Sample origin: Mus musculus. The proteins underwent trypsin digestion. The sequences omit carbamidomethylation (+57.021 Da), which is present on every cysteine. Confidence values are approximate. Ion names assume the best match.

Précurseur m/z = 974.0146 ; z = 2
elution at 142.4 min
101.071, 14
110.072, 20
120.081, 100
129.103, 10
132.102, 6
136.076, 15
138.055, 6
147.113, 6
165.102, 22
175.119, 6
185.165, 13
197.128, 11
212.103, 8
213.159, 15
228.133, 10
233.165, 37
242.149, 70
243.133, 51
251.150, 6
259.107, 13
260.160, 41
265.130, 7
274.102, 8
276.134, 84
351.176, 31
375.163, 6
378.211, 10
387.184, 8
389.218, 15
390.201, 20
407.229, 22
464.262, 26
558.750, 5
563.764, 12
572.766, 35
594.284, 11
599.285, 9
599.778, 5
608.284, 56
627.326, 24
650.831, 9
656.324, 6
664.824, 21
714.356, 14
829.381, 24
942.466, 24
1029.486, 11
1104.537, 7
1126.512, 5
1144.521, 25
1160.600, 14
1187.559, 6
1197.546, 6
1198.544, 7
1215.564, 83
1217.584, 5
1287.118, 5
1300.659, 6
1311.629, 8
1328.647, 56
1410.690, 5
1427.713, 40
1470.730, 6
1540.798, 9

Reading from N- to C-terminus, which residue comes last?
Leucine or isoleucine, i.e. L/I.

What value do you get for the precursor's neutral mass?
Using (m/z − 1.00728) × 2, the mass is 1946.015 Da.

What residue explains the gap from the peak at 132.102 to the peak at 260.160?
Spacing 128.058 -> glutamine (Q), residue mass 128.059.

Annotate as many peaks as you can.
132.10 y1; 260.16 y2; 407.23 y3; 351.18 b3; 464.26 b4; 627.33 b5; 714.36 b6; 829.38 b7; 942.47 b8; 1144.52 b10; 572.77 b10(2+); 1215.56 b11; 608.28 b11(2+); 1328.65 b12; 664.82 b12(2+); 1427.71 b13; 1540.80 b14; 242.15 y2-H2O; 243.13 y2-NH3; 389.22 y3-H2O; 390.20 y3-NH3; 1126.51 b10-H2O; 563.76 b10-H2O(2+); 1197.55 b11-H2O; 1198.54 b11-NH3; 599.29 b11-H2O(2+); 1311.63 b12-NH3; 1410.69 b13-NH3; 1187.56 a11; 1300.66 a12; 185.17 int LV-CO; 213.16 int LV; 251.15 int HL; 274.10 int SDA; 276.13 int FQ; 387.18 int LSDA; 101.07 imm. Q; 110.07 imm. H; 120.08 imm. F; 136.08 imm. Y

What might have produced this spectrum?
VNHLYSDLSDALVIFQL, 0.99

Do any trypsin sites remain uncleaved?
No site was missed.

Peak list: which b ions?
b3, b4, b5, b6, b7, b8, b10, b11, b12, b13 and b14.

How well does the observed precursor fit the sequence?
m/z (calc) = 974.0147; error = -0.1 ppm.